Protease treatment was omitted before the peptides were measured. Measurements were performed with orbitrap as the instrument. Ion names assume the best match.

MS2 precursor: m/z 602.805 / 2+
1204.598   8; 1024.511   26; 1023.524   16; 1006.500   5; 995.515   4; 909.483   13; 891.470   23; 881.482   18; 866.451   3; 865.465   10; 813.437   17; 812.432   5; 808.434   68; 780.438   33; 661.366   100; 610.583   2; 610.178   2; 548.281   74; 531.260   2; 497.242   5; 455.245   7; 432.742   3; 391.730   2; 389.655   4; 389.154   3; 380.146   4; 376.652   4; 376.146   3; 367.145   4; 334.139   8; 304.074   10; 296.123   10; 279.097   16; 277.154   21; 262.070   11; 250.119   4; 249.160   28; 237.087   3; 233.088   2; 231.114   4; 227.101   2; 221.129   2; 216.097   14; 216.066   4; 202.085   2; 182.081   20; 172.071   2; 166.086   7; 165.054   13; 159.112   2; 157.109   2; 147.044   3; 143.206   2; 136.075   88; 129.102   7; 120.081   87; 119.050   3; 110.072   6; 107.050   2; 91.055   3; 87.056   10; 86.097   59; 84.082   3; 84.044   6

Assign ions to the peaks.
- 86.097: imm L/I
- 87.056: imm N
- 120.081: imm F
- 136.075: imm Y
- 182.081: y1
- 216.097: int. TN
- 249.160: int. YL-CO
- 277.154: int. YL
- 279.097: y2-NH3
- 296.123: y2
- 380.146: y3-NH3
- 455.245: b7++
- 531.260: b4-NH3
- 548.281: b4
- 661.366: b5
- 780.438: a6
- 808.434: b6
- 881.482: a7
- 891.470: b7-H2O
- 909.483: b7
- 1006.500: b8-NH3
- 1023.524: b8
- 1204.598: parent

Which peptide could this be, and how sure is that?
RYLDLFTNY (confident, 99%)